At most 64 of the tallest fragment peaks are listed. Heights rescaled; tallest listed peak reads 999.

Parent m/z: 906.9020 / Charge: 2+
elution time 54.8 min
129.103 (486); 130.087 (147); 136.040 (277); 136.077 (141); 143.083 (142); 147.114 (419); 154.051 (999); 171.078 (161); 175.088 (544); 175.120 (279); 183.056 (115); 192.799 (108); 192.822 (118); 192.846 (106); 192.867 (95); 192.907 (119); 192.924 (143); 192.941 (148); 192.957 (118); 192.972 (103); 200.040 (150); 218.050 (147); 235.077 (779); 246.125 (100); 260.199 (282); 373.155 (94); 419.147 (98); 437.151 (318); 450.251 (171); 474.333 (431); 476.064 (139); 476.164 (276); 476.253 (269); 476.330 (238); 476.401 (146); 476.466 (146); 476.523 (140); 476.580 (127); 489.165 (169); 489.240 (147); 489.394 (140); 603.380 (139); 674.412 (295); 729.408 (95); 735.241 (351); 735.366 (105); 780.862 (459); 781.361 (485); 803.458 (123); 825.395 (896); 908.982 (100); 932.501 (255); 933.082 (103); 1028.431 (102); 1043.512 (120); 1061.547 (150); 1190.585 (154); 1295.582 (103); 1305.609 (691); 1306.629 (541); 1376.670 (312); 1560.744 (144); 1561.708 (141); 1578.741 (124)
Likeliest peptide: SM[+15.9949]W[+15.9949]ADEEEEAETLLK
Estimated confidence: 90%
Bond coverage: 12 of 14
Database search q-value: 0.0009
Protein's organism: Homo sapiens
Neutral mass: 1811.789 Da
Annotated peaks: 129.103 = y1-H2O, 130.087 = y1-NH3, 147.114 = y1, 171.078 = b2-CH4SO, 235.077 = b2, 260.199 = y2, 373.155 = b3-CH4SO, 419.147 = b3-H2O, 437.151 = b3, 474.333 = y4, 603.380 = y5, 674.412 = y6, 780.862 = y13-H2O++, 781.361 = y13-NH3++, 803.458 = y7, 932.501 = y8, 1061.547 = y9, 1190.585 = y10, 1305.609 = y11, 1376.670 = y12, 1561.708 = y13-NH3, 1578.741 = y13

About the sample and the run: Sample: Homo sapiens. Sample conditions: strain: HEK293T; material: cells; treatment: mitomycin C; dose: 100 ng/ml; time: 24 h; extract: tandem affinity purification (streptavidin and S-protein beads). Peptides were produced with trypsin as the protease. Instrument used: Q Exactive. Fragmentation used: HCD.